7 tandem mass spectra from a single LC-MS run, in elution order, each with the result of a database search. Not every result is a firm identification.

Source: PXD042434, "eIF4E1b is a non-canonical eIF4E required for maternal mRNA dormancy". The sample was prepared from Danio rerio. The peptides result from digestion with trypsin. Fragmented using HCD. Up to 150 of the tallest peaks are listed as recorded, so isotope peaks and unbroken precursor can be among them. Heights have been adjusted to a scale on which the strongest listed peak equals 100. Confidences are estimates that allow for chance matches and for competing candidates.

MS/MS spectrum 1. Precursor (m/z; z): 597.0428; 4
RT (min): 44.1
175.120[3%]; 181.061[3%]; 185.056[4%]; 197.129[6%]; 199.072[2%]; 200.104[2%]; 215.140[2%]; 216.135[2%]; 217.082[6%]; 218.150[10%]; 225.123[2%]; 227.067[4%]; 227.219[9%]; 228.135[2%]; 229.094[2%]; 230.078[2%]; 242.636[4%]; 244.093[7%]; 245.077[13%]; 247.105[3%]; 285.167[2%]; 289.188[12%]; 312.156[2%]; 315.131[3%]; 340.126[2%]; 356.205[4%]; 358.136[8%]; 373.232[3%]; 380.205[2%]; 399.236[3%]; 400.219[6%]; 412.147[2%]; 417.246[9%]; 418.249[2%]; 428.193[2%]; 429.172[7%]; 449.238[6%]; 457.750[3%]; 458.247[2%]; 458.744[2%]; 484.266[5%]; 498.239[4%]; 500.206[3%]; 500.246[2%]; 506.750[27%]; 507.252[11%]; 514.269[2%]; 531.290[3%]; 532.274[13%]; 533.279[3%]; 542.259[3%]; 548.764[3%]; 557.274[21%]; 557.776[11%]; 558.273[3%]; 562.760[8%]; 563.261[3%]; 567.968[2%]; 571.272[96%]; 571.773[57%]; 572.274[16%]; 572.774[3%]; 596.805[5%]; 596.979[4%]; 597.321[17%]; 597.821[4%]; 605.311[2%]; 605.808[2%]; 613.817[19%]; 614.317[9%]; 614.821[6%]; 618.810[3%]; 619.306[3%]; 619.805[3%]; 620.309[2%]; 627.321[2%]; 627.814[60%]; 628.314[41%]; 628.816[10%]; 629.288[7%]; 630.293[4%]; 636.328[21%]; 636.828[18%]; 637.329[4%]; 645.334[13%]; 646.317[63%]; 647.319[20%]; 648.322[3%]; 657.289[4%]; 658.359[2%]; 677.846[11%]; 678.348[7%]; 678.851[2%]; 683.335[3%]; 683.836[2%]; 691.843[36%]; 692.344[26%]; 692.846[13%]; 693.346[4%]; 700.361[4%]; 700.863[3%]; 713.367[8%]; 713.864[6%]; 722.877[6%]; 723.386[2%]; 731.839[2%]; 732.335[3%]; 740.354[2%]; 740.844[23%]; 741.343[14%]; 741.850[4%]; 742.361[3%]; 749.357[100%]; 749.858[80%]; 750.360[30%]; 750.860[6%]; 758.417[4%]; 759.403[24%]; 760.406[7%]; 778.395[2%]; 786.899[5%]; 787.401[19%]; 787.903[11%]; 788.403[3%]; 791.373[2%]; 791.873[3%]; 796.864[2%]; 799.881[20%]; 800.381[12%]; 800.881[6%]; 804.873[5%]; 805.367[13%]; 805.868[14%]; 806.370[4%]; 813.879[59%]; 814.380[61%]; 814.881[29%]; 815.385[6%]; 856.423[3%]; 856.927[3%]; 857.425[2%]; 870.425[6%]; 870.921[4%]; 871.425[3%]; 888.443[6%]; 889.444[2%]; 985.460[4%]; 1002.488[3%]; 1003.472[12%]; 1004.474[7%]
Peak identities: 200.104 (internal QA), 217.082 (internal DE-CO), 218.150 (y2), 227.067 (internal DE-H2O), 228.135 (internal IN), 230.078 (internal NN[+0.9840]), 242.636 (b4++), 244.093 (internal QD), 245.077 (internal DE), 285.167 (b2), 289.188 (y3), 315.131 (internal N[+0.9840]QA), 356.205 (b3), 358.136 (internal NN[+0.9840]Q), 380.205 (y7++), 399.236 (y4-H2O), 400.219 (y4-NH3), 417.246 (y4), 418.249 (y4 isotope), 429.172 (internal NN[+0.9840]QA), 449.238 (b7++), 484.266 (b4), 498.239 (b8-NH3++), 506.750 (b8++), 507.252 (b8++ isotope), 532.274 (y5), 533.279 (y5 isotope), 562.760 (b9-NH3++), 563.261 (b9-NH3++ isotope), 571.272 (b9++), 571.773 (b9++ isotope), 572.274 (b9++ 2nd isotope), 572.774 (b9++ 3rd isotope), 618.810 (b10-H2O++), 619.306 (b10-H2O++ isotope), 619.805 (b10-H2O++ 2nd isotope), 620.309 (b10-H2O++ 3rd isotope), 627.814 (b10++), 628.314 (b10++ isotope), 628.816 (b10++ 2nd isotope), 629.288 (y6-NH3), 630.293 (y6-NH3 isotope), 646.317 (y6), 647.319 (y6 isotope), 648.322 (y6 2nd isotope), 683.335 (b11-NH3++), 683.836 (b11-NH3++ isotope), 691.843 (b11++), 692.344 (b11++ isotope), 692.846 (b11++ 2nd isotope), 693.346 (b11++ 3rd isotope), 740.354 (b12-H2O++), 740.844 (b12-NH3++), 741.343 (b12-NH3++ isotope), 741.850 (b12-NH3++ 2nd isotope), 749.357 (b12++), 749.858 (b12++ isotope), 750.360 (b12++ 2nd isotope), 750.860 (b12++ 3rd isotope), 759.403 (y7), 760.406 (y7 isotope), 804.873 (b13-H2O++), 805.367 (b13-NH3++), 805.868 (b13-NH3++ isotope), 806.370 (b13-NH3++ 2nd isotope), 813.879 (b13++), 814.380 (b13++ isotope), 814.881 (b13++ 2nd isotope), 815.385 (b13++ 3rd isotope), 870.425 (b14++), 870.921 (b14++ isotope), 871.425 (b14++ 2nd isotope), 888.443 (y8), 889.444 (y8 isotope), 985.460 (y9-H2O), 1003.472 (y9), 1004.474 (y9 isotope)
Sequence: RQAQQERDELQDEINN[+0.9840]QAAK
Match probability: 80%
Next best: RQAQQERDELQDEIN[+0.9840]NQAAK (20%)

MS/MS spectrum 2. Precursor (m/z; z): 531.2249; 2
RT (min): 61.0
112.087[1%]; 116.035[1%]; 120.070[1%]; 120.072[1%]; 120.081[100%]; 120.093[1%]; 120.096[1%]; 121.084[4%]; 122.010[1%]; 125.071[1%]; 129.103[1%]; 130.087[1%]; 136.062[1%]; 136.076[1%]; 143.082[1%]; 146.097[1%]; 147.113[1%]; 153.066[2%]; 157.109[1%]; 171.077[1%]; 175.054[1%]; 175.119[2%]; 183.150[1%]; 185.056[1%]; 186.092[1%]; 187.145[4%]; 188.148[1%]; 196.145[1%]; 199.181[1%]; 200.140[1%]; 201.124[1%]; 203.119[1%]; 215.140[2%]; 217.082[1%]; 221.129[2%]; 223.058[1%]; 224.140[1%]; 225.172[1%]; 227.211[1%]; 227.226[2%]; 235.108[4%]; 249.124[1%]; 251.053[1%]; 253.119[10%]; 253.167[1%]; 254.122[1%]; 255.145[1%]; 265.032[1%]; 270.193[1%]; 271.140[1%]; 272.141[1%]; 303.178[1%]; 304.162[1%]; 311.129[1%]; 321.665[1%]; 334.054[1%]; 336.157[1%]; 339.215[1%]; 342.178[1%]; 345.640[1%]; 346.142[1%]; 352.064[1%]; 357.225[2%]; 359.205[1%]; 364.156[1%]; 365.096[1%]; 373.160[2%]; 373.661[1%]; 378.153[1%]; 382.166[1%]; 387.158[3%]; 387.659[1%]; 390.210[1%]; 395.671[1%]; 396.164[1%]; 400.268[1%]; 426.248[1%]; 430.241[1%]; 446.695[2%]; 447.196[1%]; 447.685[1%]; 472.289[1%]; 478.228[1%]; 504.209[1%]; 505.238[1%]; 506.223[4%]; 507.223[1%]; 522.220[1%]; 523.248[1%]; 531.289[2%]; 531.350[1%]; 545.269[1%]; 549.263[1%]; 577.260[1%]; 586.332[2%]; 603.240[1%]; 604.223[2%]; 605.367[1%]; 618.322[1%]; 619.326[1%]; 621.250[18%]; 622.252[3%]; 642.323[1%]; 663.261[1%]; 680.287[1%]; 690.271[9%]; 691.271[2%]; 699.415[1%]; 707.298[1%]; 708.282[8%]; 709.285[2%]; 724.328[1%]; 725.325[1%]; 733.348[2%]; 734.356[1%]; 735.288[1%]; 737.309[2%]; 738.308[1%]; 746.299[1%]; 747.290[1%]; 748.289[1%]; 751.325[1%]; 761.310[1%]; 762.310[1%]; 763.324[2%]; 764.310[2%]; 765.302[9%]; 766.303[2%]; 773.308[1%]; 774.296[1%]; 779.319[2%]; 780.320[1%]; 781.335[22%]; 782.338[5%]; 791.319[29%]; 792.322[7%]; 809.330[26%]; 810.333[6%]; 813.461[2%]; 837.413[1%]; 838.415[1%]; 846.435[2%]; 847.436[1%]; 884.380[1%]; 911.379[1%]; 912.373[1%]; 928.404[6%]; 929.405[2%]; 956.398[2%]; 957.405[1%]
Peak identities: 112.087 (imm(R-NH3)), 120.081 (imm(F)), 121.084 (imm(F) isotope), 201.124 (internal LS), 221.129 (internal TF-CO), 235.108 (y2-H2O), 249.124 (internal TF), 253.119 (y2), 253.167 (b2-NH3), 254.122 (y2 isotope), 265.032 (internal C[+45.9877]D), 270.193 (b2), 311.129 (b5++), 334.054 (internal SC[+45.9877]D-H2O), 336.157 (y3-H2O), 339.215 (b3-H2O), 345.640 (b6-H2O++), 346.142 (b6-H2O++ isotope), 352.064 (internal SC[+45.9877]D), 357.225 (b3), 396.164 (b7-H2O++), 478.228 (a4), 506.223 (b4), 507.223 (b4 isotope), 522.220 (prec-H2O++), 603.240 (b5-H2O), 604.223 (b5-NH3), 621.250 (b5), 622.252 (b5 isotope), 680.287 (a6), 690.271 (b6-H2O), 691.271 (b6-H2O isotope), 708.282 (b6), 709.285 (b6 isotope), 781.335 (a7), 782.338 (a7 isotope), 791.319 (b7-H2O), 792.322 (b7-H2O isotope), 809.330 (b7), 810.333 (b7 isotope), 928.404 (a8), 929.405 (a8 isotope), 956.398 (b8), 957.405 (b8 isotope)
Sequence: RLSC[+45.9877]DSTFS
Match probability: 90%

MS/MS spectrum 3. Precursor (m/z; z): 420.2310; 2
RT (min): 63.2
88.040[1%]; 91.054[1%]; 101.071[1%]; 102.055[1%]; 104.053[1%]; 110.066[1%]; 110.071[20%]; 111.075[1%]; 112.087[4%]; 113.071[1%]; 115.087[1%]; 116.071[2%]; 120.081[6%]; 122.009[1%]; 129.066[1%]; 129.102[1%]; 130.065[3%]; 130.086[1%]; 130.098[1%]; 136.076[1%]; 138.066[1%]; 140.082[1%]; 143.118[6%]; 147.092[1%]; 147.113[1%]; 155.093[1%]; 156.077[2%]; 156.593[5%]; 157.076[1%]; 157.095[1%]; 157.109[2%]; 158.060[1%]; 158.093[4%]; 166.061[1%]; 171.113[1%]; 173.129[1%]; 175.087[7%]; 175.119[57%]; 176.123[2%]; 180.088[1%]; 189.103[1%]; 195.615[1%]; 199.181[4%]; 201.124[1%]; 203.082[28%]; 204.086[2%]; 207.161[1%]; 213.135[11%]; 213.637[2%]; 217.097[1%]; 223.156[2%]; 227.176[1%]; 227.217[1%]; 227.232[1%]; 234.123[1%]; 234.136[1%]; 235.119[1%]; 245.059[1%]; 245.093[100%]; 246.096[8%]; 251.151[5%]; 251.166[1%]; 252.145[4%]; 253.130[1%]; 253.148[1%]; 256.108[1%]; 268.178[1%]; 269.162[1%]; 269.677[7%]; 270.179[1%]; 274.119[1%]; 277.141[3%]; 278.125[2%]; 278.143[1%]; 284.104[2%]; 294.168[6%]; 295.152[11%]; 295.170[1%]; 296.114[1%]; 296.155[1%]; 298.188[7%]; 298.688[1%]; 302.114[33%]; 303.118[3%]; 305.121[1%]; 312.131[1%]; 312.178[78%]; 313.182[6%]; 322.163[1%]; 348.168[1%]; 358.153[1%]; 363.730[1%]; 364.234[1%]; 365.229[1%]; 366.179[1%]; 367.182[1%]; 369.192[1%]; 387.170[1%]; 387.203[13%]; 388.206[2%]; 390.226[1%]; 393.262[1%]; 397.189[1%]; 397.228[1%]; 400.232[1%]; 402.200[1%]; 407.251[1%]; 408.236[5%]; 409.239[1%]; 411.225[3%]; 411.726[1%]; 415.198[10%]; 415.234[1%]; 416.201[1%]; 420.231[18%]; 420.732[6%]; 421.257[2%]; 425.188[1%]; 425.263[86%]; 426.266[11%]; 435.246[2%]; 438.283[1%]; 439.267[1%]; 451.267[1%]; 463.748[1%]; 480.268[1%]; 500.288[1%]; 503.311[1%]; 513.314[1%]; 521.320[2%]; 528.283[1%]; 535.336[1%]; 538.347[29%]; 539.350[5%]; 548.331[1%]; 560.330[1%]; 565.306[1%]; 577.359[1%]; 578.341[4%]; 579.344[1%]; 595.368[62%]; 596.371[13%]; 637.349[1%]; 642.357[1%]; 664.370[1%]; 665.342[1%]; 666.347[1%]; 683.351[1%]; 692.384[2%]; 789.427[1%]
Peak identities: 110.071 (imm(H)), 111.075 (imm(H) isotope), 112.087 (imm(R-NH3)), 120.081 (imm(F)), 143.118 (internal GL-CO), 157.109 (y1-H2O), 158.093 (y1-NH3), 171.113 (internal GL), 175.119 (y1), 176.123 (y1 isotope), 199.181 (internal LI-CO), 217.097 (a2), 223.156 (internal IH-CO), 227.176 (internal LI), 245.093 (b2), 246.096 (b2 isotope), 251.151 (internal IH), 269.677 (y4++), 270.179 (y4++ isotope), 274.119 (a3), 284.104 (b3-H2O), 294.168 (y2-H2O), 295.152 (y2-NH3), 295.170 (y2-H2O isotope), 296.155 (y2-NH3 isotope), 298.188 (y5++), 298.688 (y5++ isotope), 302.114 (b3), 303.118 (b3 isotope), 312.178 (y2), 313.182 (y2 isotope), 364.234 (internal LIH), 387.203 (a4), 388.206 (a4 isotope), 397.189 (b4-H2O), 407.251 (y3-H2O), 408.236 (y3-NH3), 409.239 (y3-NH3 isotope), 411.225 (prec-H2O++), 411.726 (prec-H2O++ isotope), 415.198 (b4), 416.201 (b4 isotope), 420.231 (prec++), 420.732 (prec++ isotope), 421.257 (internal GLIH), 425.263 (y3), 426.266 (y3 isotope), 500.288 (a5), 521.320 (y4-NH3), 528.283 (b5), 538.347 (y4), 539.350 (y4 isotope), 578.341 (y5-NH3), 579.344 (y5-NH3 isotope), 595.368 (y5), 596.371 (y5 isotope), 637.349 (a6), 665.342 (b6), 666.347 (b6 isotope), 692.384 (y6)
Sequence: FN[-17.0265]GLIHR
Match probability: 75%

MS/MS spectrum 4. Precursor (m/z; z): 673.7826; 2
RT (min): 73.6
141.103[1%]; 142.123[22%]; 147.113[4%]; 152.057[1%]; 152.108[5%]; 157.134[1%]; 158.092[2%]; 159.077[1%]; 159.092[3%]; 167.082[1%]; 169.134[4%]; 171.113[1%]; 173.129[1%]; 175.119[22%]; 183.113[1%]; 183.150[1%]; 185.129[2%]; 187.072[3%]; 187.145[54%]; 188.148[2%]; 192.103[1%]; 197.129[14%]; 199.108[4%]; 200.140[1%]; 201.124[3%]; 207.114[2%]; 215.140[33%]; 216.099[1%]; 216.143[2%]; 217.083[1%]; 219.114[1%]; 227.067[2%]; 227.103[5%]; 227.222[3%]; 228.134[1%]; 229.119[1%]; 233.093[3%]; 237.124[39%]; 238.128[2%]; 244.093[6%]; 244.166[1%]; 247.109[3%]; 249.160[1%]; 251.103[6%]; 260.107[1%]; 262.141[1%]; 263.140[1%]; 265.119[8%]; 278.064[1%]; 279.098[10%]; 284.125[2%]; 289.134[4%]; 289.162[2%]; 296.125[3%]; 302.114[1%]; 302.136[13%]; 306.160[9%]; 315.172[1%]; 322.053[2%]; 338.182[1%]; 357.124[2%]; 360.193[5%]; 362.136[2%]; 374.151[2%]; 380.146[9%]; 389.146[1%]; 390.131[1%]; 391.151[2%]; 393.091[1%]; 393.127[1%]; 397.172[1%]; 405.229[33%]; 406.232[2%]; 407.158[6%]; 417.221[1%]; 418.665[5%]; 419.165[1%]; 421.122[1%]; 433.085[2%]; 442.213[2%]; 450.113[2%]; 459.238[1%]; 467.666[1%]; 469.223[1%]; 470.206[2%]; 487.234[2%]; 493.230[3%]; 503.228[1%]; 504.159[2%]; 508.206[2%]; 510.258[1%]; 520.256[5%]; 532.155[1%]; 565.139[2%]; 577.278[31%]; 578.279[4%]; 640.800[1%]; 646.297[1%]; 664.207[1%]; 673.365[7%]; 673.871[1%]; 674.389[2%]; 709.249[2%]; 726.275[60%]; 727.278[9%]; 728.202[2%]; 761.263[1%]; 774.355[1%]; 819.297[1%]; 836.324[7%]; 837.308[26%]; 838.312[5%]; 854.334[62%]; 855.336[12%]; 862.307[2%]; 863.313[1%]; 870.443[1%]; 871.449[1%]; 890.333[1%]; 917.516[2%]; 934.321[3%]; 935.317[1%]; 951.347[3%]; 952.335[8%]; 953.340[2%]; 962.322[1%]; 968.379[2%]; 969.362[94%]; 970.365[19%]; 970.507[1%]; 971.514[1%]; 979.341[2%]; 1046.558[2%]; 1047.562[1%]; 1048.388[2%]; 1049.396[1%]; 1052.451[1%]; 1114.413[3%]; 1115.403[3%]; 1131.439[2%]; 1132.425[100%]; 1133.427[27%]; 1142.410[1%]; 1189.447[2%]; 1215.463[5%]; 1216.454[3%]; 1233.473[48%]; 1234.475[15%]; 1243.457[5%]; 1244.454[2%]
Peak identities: 158.092 (y1-NH3), 175.119 (y1), 187.145 (a2), 188.148 (a2 isotope), 197.129 (b2-H2O), 215.140 (b2), 216.099 (internal N[+0.9840]Q-CO), 216.143 (b2 isotope), 237.124 (internal TY-CO), 238.128 (internal TY-CO isotope), 244.093 (internal N[+0.9840]Q), 247.109 (internal TY-H2O), 251.103 (internal YN[+0.9840]-CO), 265.119 (internal TY), 278.064 (internal QC[+45.9877]), 279.098 (internal YN[+0.9840]), 289.134 (y2-NH3), 306.160 (y2), 322.053 (internal C[+45.9877]GD), 360.193 (b3-H2O), 362.136 (internal TYN[+0.9840]-H2O), 380.146 (internal TYN[+0.9840]), 393.091 (internal N[+0.9840]QC[+45.9877]), 405.229 (y3), 406.232 (y3 isotope), 407.158 (internal YN[+0.9840]Q), 418.665 (y7-H2O++), 419.165 (y7-H2O++ isotope), 421.122 (internal C[+45.9877]GDV), 450.113 (internal N[+0.9840]QC[+45.9877]G), 493.230 (b4), 503.228 (y4-NH3), 508.206 (internal TYN[+0.9840]Q), 520.256 (y4), 577.278 (y5), 578.279 (y5 isotope), 709.249 (y6-NH3), 726.275 (y6), 727.278 (y6 isotope), 836.324 (y7-H2O), 837.308 (y7-NH3), 838.312 (y7-NH3 isotope), 854.334 (y7), 855.336 (y7 isotope), 951.347 (y8-H2O), 952.335 (y8-NH3), 953.340 (y8-NH3 isotope), 969.362 (y8), 970.365 (y8 isotope), 1114.413 (y9-H2O), 1115.403 (y9-NH3), 1132.425 (y9), 1133.427 (y9 isotope), 1215.463 (y10-H2O), 1233.473 (y10), 1234.475 (y10 isotope)
Sequence: ITYN[+0.9840]QC[+45.9877]GDVMR
Match probability: 90%

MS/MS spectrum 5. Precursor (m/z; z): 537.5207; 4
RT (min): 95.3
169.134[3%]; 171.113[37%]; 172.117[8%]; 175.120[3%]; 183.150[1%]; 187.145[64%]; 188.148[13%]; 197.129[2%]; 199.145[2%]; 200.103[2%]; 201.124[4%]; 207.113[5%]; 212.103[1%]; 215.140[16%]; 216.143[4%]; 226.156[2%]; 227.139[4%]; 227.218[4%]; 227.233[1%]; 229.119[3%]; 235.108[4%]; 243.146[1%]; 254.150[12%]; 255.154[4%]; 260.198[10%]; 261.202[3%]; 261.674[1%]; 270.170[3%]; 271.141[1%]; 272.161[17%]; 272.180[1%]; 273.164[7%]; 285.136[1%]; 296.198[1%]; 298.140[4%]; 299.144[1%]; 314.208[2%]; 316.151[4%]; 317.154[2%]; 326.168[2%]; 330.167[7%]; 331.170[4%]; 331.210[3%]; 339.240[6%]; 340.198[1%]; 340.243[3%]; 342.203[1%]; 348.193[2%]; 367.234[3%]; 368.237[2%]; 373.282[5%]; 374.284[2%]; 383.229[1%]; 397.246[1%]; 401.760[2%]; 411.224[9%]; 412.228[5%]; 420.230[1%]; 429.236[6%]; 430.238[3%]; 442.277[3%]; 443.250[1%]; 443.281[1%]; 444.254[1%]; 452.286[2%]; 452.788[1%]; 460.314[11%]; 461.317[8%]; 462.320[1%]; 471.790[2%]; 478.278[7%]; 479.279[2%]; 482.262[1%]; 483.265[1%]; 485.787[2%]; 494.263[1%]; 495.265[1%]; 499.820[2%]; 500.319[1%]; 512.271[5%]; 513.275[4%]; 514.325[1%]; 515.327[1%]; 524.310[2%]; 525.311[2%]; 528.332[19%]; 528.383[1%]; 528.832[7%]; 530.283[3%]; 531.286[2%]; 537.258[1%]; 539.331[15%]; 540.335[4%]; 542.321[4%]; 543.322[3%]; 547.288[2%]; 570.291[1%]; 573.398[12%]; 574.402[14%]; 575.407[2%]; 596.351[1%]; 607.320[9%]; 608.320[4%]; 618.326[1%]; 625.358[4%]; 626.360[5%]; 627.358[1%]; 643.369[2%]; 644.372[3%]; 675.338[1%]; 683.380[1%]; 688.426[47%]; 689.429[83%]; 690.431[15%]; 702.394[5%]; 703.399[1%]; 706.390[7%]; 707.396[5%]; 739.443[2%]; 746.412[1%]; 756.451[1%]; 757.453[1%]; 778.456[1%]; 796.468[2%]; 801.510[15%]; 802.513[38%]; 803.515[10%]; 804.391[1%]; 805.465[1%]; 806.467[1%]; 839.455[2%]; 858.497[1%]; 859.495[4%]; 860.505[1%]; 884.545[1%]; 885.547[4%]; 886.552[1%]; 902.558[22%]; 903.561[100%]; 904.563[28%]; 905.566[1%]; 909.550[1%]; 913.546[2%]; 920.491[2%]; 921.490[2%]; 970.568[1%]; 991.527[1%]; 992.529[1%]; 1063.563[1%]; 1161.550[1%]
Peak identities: 175.120 (y1), 212.103 (b2), 270.170 (y5++), 340.198 (b3), 420.230 (y7++), 442.277 (y4), 443.281 (y4 isotope), 539.331 (y5), 540.335 (y5 isotope), 675.338 (y11++), 702.394 (y6), 703.399 (y6 isotope), 839.455 (y7), 1161.550 (b10)
Sequence: PNKPLC[+45.9877]VESFFHYPPLGR
Match probability: 45%

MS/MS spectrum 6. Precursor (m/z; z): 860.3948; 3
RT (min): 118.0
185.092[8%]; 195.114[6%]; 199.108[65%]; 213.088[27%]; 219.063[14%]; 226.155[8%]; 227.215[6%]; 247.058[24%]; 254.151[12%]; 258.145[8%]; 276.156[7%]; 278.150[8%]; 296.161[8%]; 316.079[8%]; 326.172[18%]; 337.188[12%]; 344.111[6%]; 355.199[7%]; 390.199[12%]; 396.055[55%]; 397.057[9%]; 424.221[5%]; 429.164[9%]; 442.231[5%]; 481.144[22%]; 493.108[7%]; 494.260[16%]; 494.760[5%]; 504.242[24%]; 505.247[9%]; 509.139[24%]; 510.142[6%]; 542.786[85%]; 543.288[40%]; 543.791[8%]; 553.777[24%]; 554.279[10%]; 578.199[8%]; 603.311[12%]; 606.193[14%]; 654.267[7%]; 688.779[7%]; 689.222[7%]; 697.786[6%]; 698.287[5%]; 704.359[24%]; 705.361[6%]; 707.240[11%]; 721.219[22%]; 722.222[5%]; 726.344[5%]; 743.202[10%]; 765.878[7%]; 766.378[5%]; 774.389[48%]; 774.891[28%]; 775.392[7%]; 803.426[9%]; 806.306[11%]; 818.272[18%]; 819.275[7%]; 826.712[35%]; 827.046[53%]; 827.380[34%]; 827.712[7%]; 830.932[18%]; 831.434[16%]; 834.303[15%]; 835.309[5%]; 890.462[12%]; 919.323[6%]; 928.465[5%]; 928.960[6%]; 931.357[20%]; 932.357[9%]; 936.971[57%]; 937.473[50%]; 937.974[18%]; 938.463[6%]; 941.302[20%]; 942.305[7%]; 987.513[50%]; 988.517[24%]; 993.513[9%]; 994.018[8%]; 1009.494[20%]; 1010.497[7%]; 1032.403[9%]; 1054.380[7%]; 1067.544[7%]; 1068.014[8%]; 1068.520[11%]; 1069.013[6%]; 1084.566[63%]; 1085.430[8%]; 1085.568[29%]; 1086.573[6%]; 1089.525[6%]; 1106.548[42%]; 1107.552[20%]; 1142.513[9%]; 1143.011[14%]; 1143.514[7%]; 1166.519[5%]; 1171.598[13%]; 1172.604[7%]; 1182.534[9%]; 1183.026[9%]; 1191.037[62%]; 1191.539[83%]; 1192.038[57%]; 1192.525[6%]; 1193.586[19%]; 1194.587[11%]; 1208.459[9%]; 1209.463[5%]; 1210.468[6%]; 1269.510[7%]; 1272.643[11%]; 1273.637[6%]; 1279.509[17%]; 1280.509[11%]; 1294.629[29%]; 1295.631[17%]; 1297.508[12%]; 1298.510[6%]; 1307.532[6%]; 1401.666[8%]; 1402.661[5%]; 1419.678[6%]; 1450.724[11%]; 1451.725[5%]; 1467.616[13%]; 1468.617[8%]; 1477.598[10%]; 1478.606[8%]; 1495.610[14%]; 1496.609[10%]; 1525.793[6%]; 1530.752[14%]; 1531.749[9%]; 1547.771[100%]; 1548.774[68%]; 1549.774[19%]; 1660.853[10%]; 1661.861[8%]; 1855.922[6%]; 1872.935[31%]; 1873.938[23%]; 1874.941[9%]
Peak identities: nothing assigned
Sequence: none found

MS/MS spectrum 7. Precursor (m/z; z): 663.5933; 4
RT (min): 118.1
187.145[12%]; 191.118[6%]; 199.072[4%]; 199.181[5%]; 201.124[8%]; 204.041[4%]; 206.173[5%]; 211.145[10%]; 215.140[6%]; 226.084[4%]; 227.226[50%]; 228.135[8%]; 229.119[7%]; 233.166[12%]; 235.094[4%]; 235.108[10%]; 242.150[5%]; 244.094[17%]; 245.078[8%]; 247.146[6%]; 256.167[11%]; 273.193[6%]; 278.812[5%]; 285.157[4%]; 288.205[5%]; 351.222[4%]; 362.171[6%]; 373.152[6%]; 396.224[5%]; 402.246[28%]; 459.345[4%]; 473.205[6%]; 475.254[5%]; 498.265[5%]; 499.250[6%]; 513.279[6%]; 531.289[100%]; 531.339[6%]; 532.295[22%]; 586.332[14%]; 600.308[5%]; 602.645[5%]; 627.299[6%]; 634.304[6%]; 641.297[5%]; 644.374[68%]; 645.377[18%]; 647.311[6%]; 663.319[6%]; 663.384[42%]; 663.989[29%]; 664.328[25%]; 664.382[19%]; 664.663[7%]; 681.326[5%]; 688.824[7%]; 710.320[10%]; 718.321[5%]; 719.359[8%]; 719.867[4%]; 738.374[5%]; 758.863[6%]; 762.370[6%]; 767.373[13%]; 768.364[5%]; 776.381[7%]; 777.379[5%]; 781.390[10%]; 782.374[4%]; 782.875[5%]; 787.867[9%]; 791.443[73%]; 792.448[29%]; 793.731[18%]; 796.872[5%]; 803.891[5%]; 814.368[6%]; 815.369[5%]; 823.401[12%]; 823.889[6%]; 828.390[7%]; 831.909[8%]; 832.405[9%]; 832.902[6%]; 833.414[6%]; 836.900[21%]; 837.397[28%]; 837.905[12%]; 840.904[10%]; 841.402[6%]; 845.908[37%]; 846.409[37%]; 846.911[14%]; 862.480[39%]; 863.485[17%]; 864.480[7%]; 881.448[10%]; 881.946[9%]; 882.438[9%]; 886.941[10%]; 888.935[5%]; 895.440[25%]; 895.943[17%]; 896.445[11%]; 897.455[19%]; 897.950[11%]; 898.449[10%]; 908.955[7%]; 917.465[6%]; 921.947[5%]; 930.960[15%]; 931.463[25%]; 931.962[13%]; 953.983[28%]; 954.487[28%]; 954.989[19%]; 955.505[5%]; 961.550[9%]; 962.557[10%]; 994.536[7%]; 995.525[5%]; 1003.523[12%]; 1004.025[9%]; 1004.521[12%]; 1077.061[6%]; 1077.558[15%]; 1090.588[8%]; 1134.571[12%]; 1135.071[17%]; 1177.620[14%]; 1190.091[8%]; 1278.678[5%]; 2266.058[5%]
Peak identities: nothing assigned
Sequence: unknown